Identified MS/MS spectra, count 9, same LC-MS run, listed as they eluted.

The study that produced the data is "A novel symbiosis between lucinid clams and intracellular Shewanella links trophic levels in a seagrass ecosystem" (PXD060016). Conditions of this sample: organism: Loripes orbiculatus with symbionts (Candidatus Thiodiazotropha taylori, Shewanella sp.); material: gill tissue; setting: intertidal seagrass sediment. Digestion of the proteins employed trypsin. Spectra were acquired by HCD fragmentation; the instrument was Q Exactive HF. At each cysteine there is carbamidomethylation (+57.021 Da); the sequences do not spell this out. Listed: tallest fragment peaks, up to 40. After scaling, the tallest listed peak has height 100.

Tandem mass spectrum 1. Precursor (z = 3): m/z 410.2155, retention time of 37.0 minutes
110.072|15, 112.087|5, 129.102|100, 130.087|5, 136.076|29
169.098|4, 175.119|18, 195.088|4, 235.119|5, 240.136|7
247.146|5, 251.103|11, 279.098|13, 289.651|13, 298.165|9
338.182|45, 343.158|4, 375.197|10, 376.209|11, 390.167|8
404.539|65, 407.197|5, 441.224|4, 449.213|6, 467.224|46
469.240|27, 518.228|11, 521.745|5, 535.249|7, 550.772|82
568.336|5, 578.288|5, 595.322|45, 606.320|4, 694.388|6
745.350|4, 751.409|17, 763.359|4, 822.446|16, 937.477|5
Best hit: KYDAGVKEYR (prob. 99%)
Theoretical neutral mass: 1227.6248 Da
Precursor error: -0.1 ppm
Bond coverage: 9 of 9
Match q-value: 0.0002
Residues whose order the peaks leave open: none
Marked peaks:
550.772 → y9++
404.539 → p-NH3+++
467.224 → y3
595.322 → y4
338.182 → y2
136.076 → Y immonium
469.240 → y8++
175.119 → y1
751.409 → y6
822.446 → y7
289.651 → y4-NH3++
279.098 → YD internal
251.103 → YD-CO internal
518.228 → b5-NH3
376.209 → y6++
298.165 → y4++
390.167 → b3-NH3
535.249 → b5
449.213 → y3-H2O
694.388 → y5
112.087 → R-NH3 immonium
407.197 → b3
578.288 → y4-NH3
937.477 → y8
343.158 → DAGV internal

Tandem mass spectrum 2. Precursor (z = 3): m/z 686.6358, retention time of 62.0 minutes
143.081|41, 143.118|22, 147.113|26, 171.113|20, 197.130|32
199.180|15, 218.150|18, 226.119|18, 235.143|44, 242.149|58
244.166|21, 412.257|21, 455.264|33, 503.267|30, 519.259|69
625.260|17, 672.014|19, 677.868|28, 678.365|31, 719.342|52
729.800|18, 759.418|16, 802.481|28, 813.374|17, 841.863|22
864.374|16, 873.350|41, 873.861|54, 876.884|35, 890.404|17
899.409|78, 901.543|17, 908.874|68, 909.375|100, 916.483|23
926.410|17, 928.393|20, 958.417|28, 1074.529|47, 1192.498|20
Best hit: AAVAGETHEYTDMYPGM(+15.99)AK (prob. 85%); or AAVAGETHEYTDM(+15.99)YPGMAK (prob. 10%)
The fragments leave the site open.
Theoretical neutral mass: 2056.8870 Da
Precursor error: -0.7 ppm
Bond coverage: 10 of 18
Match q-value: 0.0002
Residues whose order the peaks leave open: G5-T7, H8-E9, Y10-T11, M13-Y14, P15-M17
Marked peaks (first sequence):
909.375 → y16++ 13C
519.259 → y5
908.874 → y16++
242.149 → b3
719.342 → b8-H2O
143.081 → b2
873.350 → y15++
876.884 → y16-CH4SO++
958.417 → y17++
147.113 → y1
1192.498 → y10
928.393 → y8
729.800 → y12++
218.150 → y2
926.410 → y17-CH4SO++
813.374 → y7

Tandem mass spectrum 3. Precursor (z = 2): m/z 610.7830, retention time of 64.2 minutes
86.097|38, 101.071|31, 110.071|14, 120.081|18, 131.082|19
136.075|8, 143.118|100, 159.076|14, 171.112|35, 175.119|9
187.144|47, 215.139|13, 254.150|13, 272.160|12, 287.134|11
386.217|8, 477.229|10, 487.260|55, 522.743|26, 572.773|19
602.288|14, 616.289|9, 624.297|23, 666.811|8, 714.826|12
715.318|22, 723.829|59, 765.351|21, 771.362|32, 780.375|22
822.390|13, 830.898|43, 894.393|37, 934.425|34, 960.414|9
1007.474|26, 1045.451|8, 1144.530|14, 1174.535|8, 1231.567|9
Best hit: SAQYFFENSK (prob. 99%)
Theoretical neutral mass: 1219.5510 Da
Precursor error: +0.4 ppm
Bond coverage: 5 of 9
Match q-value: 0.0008
Residues whose order the peaks leave open: S1-A2, E7-K10
Marked peaks:
934.425 → y7
771.362 → y6
101.071 → Q immonium
522.743 → y8-H2O++
624.297 → y5
131.082 → a2
120.081 → F immonium
159.076 → b2
287.134 → b3
477.229 → y4
136.075 → Y immonium
1045.451 → y8-NH3

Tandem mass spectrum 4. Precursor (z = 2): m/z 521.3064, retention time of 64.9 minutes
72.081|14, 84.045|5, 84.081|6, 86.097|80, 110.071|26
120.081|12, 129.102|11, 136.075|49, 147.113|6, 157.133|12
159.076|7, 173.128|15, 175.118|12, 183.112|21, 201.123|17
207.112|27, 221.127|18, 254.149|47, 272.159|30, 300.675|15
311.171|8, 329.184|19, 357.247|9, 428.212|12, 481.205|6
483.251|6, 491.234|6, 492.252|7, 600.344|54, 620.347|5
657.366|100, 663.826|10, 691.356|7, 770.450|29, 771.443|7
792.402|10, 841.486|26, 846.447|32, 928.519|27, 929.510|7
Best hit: ISALGPGGLTR (prob. 99%)
Theoretical neutral mass: 1040.5978 Da
Precursor error: +0.4 ppm
Bond coverage: 6 of 10
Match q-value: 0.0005
Residues whose order the peaks leave open: P6-T10
Marked peaks:
657.366 → y7
86.097 → L/I immonium
600.344 → y6
254.149 → b3-H2O
272.159 → b3
770.450 → y8
928.519 → y10
841.486 → y9
183.112 → b2-H2O
329.184 → y7++
201.123 → b2
173.128 → a2
300.675 → y6++
175.118 → y1
159.076 → SA internal

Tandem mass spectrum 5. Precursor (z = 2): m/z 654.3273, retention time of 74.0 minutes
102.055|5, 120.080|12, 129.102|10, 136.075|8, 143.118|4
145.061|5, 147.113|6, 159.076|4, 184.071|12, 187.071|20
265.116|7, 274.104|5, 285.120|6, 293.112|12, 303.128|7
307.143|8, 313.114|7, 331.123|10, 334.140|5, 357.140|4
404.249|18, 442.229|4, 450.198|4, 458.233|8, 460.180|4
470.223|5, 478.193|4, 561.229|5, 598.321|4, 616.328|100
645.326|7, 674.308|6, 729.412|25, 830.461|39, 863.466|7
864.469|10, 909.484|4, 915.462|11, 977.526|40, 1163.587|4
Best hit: GSGEFTIPDSGIK (prob. 99%)
Theoretical neutral mass: 1306.6405 Da
Precursor error: -0.3 ppm
Bond coverage: 7 of 12
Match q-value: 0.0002
Residues whose order the peaks leave open: G1-S2, G3-E4, P8-D9, S10-I12
Marked peaks:
616.328 → y6
977.526 → y9
830.461 → y8
729.412 → y7
187.071 → GE internal
404.249 → y4
184.071 → b3-H2O
120.080 → F immonium
331.123 → b4
129.102 → y1-H2O
303.128 → a4
313.114 → b4-H2O
645.326 → p-H2O++
674.308 → b7-H2O
147.113 → y1
470.223 → PDSGI internal
274.104 → SGE internal
561.229 → b6-H2O
145.061 → b2
334.140 → GEF internal
102.055 → E immonium
460.180 → b5-H2O
450.198 → a5
159.076 → GE-CO internal
1163.587 → y11
598.321 → y6-H2O
478.193 → b5
357.140 → PDSG internal

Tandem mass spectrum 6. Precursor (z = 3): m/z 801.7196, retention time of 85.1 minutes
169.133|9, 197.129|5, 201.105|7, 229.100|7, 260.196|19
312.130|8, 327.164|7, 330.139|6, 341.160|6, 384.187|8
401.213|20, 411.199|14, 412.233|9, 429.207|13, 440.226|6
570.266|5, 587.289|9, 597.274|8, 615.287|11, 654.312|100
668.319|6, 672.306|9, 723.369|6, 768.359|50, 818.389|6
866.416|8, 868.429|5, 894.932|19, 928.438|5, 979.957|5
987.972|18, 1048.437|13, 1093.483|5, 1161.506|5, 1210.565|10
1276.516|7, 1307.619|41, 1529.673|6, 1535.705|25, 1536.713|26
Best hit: AGGSGVWGPVPMPPNAHVSDDDIK (prob. 90%)
Theoretical neutral mass: 2402.1325 Da
Precursor error: +1.9 ppm
Bond coverage: 9 of 23
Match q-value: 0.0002
Residues whose order the peaks leave open: A1-G5, P9-V10, P11-M12, P14-A16, H17-D22, I23-K24
Marked peaks:
654.312 → y12++
768.359 → y14++
1307.619 → y12
1536.713 → y14 13C
1535.705 → y14
401.213 → a6
260.196 → y2
894.932 → y17++
987.972 → y18++
411.199 → b6-H2O
429.207 → b6
615.287 → b7
1210.565 → y11
169.133 → PV-CO internal
587.289 → a7
672.306 → b8
866.416 → y16++
597.274 → b7-H2O
312.130 → b5-H2O
229.100 → PM internal
201.105 → PM-CO internal
330.139 → b5
440.226 → VWGP internal
341.160 → WGP internal
928.438 → y8
197.129 → PV internal
868.429 → b10

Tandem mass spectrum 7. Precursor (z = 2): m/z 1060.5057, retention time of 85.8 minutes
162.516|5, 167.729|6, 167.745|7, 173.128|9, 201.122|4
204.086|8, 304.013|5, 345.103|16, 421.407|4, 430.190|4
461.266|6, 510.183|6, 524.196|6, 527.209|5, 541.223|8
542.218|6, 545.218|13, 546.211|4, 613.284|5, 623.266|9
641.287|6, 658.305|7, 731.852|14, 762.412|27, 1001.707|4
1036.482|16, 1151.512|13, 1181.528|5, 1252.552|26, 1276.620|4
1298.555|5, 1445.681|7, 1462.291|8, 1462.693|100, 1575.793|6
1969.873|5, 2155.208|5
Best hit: TVDNDLPITDNCPGFGSVAK (prob. 90%)
Theoretical neutral mass: 2118.9892 Da
Precursor error: +3.6 ppm
Bond coverage: 9 of 19
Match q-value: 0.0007
Residues whose order the peaks leave open: T1-V2, D3-N4, P7-I8, N11-C12, P13-F15, G16-K20
Marked peaks:
1462.693 → y14
762.412 → y8
1252.552 → y12
345.103 → DND internal
1036.482 → y10
731.852 → y14++
545.218 → b5
1151.512 → y11
173.128 → a2
658.305 → b6
1445.681 → y14-NH3
461.266 → y5
1575.793 → y15
1181.528 → b11-NH3
527.209 → b5-H2O
201.122 → b2
430.190 → b4

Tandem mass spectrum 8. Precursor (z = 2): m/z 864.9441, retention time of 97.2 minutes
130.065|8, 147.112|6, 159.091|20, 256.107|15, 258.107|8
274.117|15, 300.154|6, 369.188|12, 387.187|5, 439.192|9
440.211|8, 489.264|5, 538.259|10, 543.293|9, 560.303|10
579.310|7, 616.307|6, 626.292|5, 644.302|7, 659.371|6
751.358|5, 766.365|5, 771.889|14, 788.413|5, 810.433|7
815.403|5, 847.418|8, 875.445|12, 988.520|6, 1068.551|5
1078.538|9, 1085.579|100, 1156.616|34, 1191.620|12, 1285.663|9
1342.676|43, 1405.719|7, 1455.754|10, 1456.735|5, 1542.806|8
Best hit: WSIGEAPLSEVANVEK (prob. 99%)
Theoretical neutral mass: 1727.8730 Da
Precursor error: +0.4 ppm
Bond coverage: 13 of 15
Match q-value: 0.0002
Residues whose order the peaks leave open: N13-E15
Marked peaks:
1085.579 → y10
1342.676 → y13
1156.616 → y11
159.091 → W immonium
256.107 → b2-H2O
274.117 → b2
875.445 → y8
369.188 → b3-H2O
560.303 → y5
1455.754 → y14
1285.663 → y12
543.293 → y10++
258.107 → GEA internal
1542.806 → y15
644.302 → b6
659.371 → y6
147.112 → y1
988.520 → y9
300.154 → IGE internal
616.307 → a6
626.292 → b6-H2O
387.187 → SIGE internal
489.264 → y4
788.413 → y7
1068.551 → y10-NH3

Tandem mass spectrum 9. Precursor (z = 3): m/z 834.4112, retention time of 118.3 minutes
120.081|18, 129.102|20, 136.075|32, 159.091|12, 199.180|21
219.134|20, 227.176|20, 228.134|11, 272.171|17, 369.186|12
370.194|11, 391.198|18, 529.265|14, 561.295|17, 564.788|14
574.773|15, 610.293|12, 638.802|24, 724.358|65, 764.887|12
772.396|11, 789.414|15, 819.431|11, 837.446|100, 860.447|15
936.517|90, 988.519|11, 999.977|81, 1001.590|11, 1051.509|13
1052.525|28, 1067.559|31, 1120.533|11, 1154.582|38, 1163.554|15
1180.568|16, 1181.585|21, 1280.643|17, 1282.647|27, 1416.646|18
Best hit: LLGLDNYAQCAGASMVIYRGETV (prob. 99%)
Theoretical neutral mass: 2500.2090 Da
Precursor error: +1.1 ppm
Bond coverage: 12 of 22
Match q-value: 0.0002
Residues whose order the peaks leave open: G3-Y7, C10-A11, G12-A13, R19-E21, T22-V23
Marked peaks:
837.446 → y7
936.517 → y8
724.358 → y6
1154.582 → y10
136.075 → Y immonium
1067.559 → y9
1282.647 → y12
199.180 → a2
219.134 → y2
227.176 → b2
1416.646 → b14-H2O
561.295 → y5
860.447 → b8
789.414 → b7
819.431 → y7-H2O
772.396 → b7-NH3
988.519 → b9